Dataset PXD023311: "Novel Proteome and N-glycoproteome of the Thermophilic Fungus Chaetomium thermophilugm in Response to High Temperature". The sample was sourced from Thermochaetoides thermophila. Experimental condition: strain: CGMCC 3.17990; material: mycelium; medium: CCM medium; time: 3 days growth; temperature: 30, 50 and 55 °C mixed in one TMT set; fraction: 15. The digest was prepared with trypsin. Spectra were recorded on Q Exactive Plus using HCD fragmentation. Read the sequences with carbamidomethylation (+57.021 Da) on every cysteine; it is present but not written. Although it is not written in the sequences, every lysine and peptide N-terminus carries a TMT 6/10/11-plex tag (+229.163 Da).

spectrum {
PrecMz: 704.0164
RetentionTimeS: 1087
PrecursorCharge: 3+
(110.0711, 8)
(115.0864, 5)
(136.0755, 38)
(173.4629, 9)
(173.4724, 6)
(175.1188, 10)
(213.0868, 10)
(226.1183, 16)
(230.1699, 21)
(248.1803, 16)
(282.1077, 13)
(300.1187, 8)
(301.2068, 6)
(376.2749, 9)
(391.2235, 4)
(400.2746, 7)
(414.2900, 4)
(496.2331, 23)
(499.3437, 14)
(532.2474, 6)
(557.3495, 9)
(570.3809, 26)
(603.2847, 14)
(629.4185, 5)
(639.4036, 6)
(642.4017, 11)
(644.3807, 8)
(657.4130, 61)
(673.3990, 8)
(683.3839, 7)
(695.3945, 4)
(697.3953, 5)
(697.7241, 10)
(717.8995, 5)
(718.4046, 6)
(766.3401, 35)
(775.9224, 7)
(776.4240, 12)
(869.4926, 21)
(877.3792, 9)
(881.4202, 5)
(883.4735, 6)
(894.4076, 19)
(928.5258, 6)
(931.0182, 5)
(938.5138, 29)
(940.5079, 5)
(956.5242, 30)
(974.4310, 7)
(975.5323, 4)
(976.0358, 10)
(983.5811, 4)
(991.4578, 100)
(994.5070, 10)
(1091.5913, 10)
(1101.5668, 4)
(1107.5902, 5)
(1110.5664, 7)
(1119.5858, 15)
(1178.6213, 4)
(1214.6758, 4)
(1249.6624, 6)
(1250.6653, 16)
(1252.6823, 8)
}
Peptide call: GIVASPDSYPQYANNER
Est. probability: 0.99
Alternatives: none close
Formula: C89[13C]4H141N24[15N]O31
Theoretical neutral mass: 2109.0330 Da
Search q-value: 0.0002
Source protein: Uncharacterized protein (CTHT_0033390, G0S5R9)
Protein's organism: Chaetomium thermophilum
Observed mass: 2109.027 Da
Order not fixed by the main ion series: G1-I2, P6-D7, N14-E16
Marked peaks:
y_1: 175.1188
y_4: 532.2474
y_5: 603.2847
y_6: 766.3401
y_7: 894.4076
y_8: 991.4578
y_8^2: 496.2331
b_2: 400.2746
b_3: 499.3437
b_4: 570.3809
b_5: 657.4130
b_7: 869.4926
b_8: 956.5242
b_9: 1119.5858
y_7-NH3: 877.3792
y_8-NH3: 974.4310
b_5-H2O: 639.4036
b_8-H2O: 938.5138
b_9-H2O: 1101.5668
a_5: 629.4185
a_8: 928.5258
a_9: 1091.5913
internal PD: 213.0868
internal PQ: 226.1183
internal SPD-H2O: 282.1077
internal SPD: 300.1187
imm Y: 136.0755
intact tag: 230.1699